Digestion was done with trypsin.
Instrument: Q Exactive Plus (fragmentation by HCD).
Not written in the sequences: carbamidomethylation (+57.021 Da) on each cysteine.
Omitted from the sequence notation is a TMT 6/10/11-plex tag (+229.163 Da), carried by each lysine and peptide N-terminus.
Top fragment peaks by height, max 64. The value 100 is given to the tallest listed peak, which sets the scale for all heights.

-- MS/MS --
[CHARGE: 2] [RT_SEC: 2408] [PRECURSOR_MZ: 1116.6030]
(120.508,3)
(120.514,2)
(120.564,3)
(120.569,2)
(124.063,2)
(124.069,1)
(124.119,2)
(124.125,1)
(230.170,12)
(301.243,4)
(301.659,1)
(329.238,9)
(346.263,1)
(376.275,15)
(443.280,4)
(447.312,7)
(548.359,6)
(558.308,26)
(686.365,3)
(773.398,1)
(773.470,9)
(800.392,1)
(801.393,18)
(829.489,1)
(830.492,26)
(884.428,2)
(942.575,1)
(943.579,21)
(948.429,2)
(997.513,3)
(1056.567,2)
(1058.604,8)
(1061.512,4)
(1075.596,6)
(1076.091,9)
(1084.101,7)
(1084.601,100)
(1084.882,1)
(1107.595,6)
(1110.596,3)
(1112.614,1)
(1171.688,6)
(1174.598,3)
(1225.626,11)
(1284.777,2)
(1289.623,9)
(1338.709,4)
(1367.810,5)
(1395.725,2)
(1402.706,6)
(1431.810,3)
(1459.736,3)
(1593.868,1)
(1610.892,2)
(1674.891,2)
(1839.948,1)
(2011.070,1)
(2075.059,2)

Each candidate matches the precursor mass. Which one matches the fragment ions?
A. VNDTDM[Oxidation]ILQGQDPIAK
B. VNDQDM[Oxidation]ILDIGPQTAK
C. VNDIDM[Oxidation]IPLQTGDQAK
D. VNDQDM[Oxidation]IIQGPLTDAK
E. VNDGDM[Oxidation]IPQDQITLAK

Choose B, VNDQDM[Oxidation]ILDIGPQTAK.

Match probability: 99%
Identified fragments:
| m/z | ion |
|---|---|
| 230.170 | cleaved tag |
| 301.243 | a_1+ |
| 329.238 | b_1+ |
| 376.275 | y_1+ |
| 443.280 | b_2+ |
| 447.312 | y_2+ |
| 548.359 | y_3+ |
| 558.308 | b_3+ |
| 686.365 | b_4+ |
| 773.398 | a_5+ |
| 773.470 | y_5+ |
| 801.393 | b_5+ |
| 830.492 | y_6+ |
| 884.428 | b_6-CH4SO+ |
| 943.579 | y_7+ |
| 948.429 | b_6+ |
| 997.513 | b_7-CH4SO+ |
| 1058.604 | y_8+ |
| 1061.512 | b_7+ |
| 1084.601 | precursor-CH4SO++ |
| 1107.595 | precursor-H2O++ |
| 1110.596 | b_8-CH4SO+ |
| 1171.688 | y_9+ |
| 1174.598 | b_8+ |
| 1225.626 | b_9-CH4SO+ |
| 1284.777 | y_10+ |
| 1289.623 | b_9+ |
| 1338.709 | b_10-CH4SO+ |
| 1367.810 | y_11-CH4SO+ |
| 1395.725 | b_11-CH4SO+ |
| 1402.706 | b_10+ |
| 1431.810 | y_11+ |
| 1459.736 | b_11+ |
| 1610.892 | y_13-CH4SO+ |
| 1674.891 | y_13+ |